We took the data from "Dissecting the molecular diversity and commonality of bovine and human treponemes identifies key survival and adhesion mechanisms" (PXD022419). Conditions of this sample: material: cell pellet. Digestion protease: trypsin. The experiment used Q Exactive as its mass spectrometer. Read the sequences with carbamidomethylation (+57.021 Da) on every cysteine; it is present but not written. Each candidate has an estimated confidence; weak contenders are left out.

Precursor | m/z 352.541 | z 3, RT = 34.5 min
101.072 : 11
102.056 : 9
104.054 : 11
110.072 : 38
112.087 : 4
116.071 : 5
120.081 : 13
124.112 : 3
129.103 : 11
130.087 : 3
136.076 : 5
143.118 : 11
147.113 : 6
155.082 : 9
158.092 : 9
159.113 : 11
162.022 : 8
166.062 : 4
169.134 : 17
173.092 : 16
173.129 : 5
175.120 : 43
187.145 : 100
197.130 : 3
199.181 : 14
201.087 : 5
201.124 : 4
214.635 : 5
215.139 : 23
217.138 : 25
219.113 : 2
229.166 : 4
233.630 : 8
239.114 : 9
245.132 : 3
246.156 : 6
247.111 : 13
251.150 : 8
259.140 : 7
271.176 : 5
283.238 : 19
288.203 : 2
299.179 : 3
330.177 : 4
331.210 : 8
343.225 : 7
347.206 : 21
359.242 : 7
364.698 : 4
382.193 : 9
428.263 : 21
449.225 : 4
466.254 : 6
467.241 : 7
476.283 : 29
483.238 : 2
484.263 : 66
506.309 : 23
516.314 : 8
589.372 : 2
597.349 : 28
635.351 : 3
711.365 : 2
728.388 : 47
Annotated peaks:
y1 +R	175.120
y2 +A	246.156
y3 +T	347.206
y4 +H	484.263
y5 +I	597.349
y5 2+	299.179
y6 +M	728.388
y6 2+	364.698
b2 +IT	215.139
y1-NH3	158.092
y3-NH3	330.177
y4-H2O	466.254
y4-NH3	467.241
y4-H2O 2+	233.630
y6-NH3	711.365
b2-H2O	197.130
a2	187.145
TA-H2O internal	155.082
TA internal	173.092
IM-CO internal	217.138
HT internal	239.114
IM internal	245.132
IH internal	251.150
MIH internal	382.193
MIHT internal	483.238
immonium M	104.054
immonium H	110.072
immonium R-NH3	112.087
Possible identities:
* ITIMIHTAR | firm
Molecular formula: C46H82N14O12S; Calculated monoisotopic mass: 1054.5957 Da; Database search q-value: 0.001; Observed mass: 1054.601 Da; Residues whose order the peaks leave open: I1-T2